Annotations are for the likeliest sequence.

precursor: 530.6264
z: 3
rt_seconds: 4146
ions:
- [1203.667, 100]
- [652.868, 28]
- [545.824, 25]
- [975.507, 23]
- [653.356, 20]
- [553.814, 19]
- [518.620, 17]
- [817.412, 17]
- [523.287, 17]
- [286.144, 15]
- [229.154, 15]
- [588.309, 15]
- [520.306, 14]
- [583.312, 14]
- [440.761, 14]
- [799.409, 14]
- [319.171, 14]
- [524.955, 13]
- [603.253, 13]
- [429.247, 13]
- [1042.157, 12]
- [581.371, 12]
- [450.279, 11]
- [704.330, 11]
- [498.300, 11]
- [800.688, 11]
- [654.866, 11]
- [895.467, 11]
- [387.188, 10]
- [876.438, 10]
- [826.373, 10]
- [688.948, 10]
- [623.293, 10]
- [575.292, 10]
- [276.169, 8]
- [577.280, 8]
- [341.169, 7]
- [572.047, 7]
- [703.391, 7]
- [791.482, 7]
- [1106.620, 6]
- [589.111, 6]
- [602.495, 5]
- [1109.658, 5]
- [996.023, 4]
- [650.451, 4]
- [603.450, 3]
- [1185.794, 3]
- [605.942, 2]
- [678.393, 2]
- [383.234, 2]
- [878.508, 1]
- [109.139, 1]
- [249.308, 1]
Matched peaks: 286.144 is b3, 387.188 is b4, 450.279 is y3, 524.955 is precursor-NH3(3+), 553.814 is y9(2+), 652.868 is y11(2+), 678.393 is y5, 791.482 is y6, 878.508 is y7, 975.507 is y8-H2O, 1106.620 is y9, 1203.667 is y10
Putative IDs:
1. GDLTPLDSLIDFKR (0.99)
PTMs: none; Calculated mass: 1588.8461 Da; Precursor error: +7.1 ppm; Intensity explained: 36%; Cleavages seen: 7 of 13; Measured neutral mass: 1588.857 Da; Residues the ladder does not order: G1-L3, L6-D7, I10-D11, F12-R14

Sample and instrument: enzyme=trypsin. Instrument of acquisition: Q Exactive.